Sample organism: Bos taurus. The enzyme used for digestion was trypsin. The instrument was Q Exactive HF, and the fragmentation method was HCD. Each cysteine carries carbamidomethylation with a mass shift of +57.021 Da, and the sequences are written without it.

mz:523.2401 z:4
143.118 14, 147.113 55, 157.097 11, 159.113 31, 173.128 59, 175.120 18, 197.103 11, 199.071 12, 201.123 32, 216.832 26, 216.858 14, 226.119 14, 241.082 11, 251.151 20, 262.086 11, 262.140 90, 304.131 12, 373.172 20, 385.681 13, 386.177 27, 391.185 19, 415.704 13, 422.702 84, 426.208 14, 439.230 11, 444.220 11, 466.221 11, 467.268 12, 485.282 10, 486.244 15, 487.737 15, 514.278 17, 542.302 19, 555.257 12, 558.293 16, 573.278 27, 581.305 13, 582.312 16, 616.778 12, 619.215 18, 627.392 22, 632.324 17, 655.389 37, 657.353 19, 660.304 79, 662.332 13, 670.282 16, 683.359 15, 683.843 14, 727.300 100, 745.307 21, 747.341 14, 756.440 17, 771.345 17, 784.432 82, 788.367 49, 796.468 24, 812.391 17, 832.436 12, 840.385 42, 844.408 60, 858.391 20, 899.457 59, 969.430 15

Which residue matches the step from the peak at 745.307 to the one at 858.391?
The residue mass of leucine or isoleucine (L/I) is 113.084, which matches the gap of 113.084.

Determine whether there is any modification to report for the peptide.
No reportable modification.

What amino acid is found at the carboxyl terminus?
Arginine, symbol R.

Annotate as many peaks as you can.
| m/z | ion |
|---|---|
| 175.120 | y1 |
| 385.681 | y7-H2O++ |
| 386.177 | y7-NH3++ |
| 426.208 | b4-H2O |
| 444.220 | b4 |
| 486.244 | y4 |
| 487.737 | y9++ |
| 555.257 | b5-H2O |
| 573.278 | y5 |
| 616.778 | y11++ |
| 660.304 | y6 |
| 670.282 | b6-H2O |
| 727.300 | b7-H2O |
| 745.307 | b7 |
| 771.345 | y7-NH3 |
| 788.367 | y7 |
| 840.385 | b8-H2O |
| 858.391 | b8 |
| 969.430 | b9-H2O |

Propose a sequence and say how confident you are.
EGTREDGLEESVQSSSHSR 0.99
Probable second peptide in the scan: GRGITGIEDK [z=2] - y1 147.113, y2 262.140, y3 391.185, b5 485.282, b6 542.302, b7 655.389, y6 662.332, b8 784.432, y8 832.436, b9 899.457